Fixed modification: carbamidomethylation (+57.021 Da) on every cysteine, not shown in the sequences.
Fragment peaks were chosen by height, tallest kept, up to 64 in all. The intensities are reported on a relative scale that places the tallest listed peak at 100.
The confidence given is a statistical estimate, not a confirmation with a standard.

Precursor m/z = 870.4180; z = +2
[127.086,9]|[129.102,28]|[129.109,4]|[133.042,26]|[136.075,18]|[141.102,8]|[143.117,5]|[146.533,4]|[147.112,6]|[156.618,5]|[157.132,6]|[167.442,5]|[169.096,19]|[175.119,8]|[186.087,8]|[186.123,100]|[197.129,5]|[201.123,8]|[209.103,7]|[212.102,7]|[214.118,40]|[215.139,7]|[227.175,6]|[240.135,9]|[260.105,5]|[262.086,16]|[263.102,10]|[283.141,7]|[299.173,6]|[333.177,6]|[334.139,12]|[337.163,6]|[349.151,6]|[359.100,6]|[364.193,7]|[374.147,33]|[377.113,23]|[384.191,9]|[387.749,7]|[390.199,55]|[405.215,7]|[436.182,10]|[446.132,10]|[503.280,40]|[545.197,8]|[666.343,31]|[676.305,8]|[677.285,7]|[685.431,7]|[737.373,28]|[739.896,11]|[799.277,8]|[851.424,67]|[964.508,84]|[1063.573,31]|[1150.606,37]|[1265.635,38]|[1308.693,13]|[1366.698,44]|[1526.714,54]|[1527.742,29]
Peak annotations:
147.112 y1
333.177 y3
390.199 y4
503.280 y5
666.343 y6
737.373 y7
851.424 y8
964.508 y9
1063.573 y10
1150.606 y11
1265.635 y12
1366.698 y13
1526.714 y14
214.118 b2
374.147 b3
129.102 y1-H2O
186.123 a2
186.087 int NA
260.105 int VC
262.086 int CT
299.173 int INA
349.151 int NAY
359.100 int CTD-H2O
377.113 int CTD
405.215 int AYIG
133.042 Imm-C(cam)
136.075 Imm-Y
Proposed peptide: NVCTDSVINAYIGGEK, firm
PTMs: only the fixed ones
Molecular formula: C73H118N20O27S
Explained intensity: 74%
Bonds covered: 13 of 15
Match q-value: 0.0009

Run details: Organisms in this study: Anaerostipes caccae and Pseudoramibacter alactolyticus. Experimental condition: material: cells; time: mid-exponential phase. Protease used: trypsin. Fragmentation by HCD; spectra measured on Q Exactive.